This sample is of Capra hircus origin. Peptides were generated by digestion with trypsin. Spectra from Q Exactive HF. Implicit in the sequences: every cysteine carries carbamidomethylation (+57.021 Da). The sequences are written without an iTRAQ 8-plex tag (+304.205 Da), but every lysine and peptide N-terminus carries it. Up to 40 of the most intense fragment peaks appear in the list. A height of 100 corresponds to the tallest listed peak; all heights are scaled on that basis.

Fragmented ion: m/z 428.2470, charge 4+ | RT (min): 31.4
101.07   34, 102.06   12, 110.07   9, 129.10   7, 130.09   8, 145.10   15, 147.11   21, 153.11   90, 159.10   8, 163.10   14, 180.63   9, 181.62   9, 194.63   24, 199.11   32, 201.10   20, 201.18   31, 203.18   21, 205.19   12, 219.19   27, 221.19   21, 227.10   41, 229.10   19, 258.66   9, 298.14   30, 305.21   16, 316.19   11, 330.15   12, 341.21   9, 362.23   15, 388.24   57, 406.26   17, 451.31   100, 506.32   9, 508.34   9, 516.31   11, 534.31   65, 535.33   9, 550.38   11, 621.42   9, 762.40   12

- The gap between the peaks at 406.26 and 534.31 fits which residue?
  Observed difference: 128.05. Matching residue: glutamine (Q). Residue mass: 128.06.

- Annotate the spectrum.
  451.31 -> y_1 +K, 550.38 -> y_2 +V, 621.42 -> y_3 +A, 406.26 -> b_1 +T, 534.31 -> b_2 +Q, 762.40 -> b_4 +PM, 516.31 -> b_2-18, 506.32 -> a_2, 330.15 -> internal-PMT, 101.07 -> Q immonium, 102.06 -> E immonium, 305.21 -> tag ion

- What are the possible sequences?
  TQPMTPEAVK (prob. 99%)

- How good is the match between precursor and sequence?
  m/z (calc) = 428.2484; error = -3.2 ppm.

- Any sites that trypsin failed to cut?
  No missed sites.

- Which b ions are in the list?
  b1, b2 and b4.

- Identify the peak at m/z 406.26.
  That's b_1 at m/z 406.26, in other words the first residue (T), charge 1+.